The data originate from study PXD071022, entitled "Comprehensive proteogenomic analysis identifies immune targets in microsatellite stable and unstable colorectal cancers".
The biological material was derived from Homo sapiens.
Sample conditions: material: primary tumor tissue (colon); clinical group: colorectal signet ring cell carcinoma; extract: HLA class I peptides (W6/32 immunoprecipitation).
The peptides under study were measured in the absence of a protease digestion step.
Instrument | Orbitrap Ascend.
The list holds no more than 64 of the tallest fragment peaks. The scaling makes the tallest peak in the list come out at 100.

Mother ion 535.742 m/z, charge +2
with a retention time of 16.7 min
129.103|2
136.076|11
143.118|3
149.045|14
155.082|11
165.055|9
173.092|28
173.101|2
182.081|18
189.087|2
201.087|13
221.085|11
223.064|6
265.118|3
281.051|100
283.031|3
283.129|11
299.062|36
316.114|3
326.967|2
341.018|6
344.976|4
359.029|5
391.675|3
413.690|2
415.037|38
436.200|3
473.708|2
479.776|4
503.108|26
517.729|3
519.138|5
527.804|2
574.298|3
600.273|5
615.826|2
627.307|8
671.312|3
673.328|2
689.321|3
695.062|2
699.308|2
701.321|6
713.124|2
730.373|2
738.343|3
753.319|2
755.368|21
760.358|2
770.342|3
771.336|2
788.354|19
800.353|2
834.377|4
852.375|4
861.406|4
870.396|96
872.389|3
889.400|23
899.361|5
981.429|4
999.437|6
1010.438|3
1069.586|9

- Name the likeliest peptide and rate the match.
  AEDQRTSTY
How sure: 99%

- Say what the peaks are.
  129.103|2 [n/a]
136.076|11 [immonium Y]
143.118|3 [n/a]
149.045|14 [n/a]
155.082|11 [n/a]
165.055|9 [n/a]
173.092|28 [a2]
173.101|2 [n/a]
182.081|18 [y1]
189.087|2 [internal-TS]
201.087|13 [b2]
221.085|11 [n/a]
223.064|6 [n/a]
265.118|3 [y2-H2O]
281.051|100 [n/a]
283.031|3 [n/a]
283.129|11 [y2]
299.062|36 [n/a]
316.114|3 [b3]
326.967|2 [n/a]
341.018|6 [n/a]
344.976|4 [n/a]
359.029|5 [n/a]
391.675|3 [n/a]
413.690|2 [n/a]
415.037|38 [n/a]
436.200|3 [b8-H2O(2+)]
473.708|2 [n/a]
479.776|4 [n/a]
503.108|26 [n/a]
517.729|3 [n/a]
519.138|5 [n/a]
527.804|2 [n/a]
574.298|3 [n/a]
600.273|5 [b5]
615.826|2 [n/a]
627.307|8 [y5]
671.312|3 [n/a]
673.328|2 [a6]
689.321|3 [n/a]
695.062|2 [n/a]
699.308|2 [n/a]
701.321|6 [b6]
713.124|2 [n/a]
730.373|2 [n/a]
738.343|3 [y6-NH3]
753.319|2 [n/a]
755.368|21 [y6]
760.358|2 [a7]
770.342|3 [b7-H2O]
771.336|2 [n/a]
788.354|19 [b7]
800.353|2 [n/a]
834.377|4 [n/a]
852.375|4 [n/a]
861.406|4 [a8]
870.396|96 [y7]
872.389|3 [n/a]
889.400|23 [b8]
899.361|5 [n/a]
981.429|4 [y8-H2O]
999.437|6 [y8]
1010.438|3 [n/a]
1069.586|9 [n/a]

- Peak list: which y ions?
  y1, y2, y5, y6, y7 and y8.

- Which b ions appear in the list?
  b2, b3, b5, b6, b7 and b8.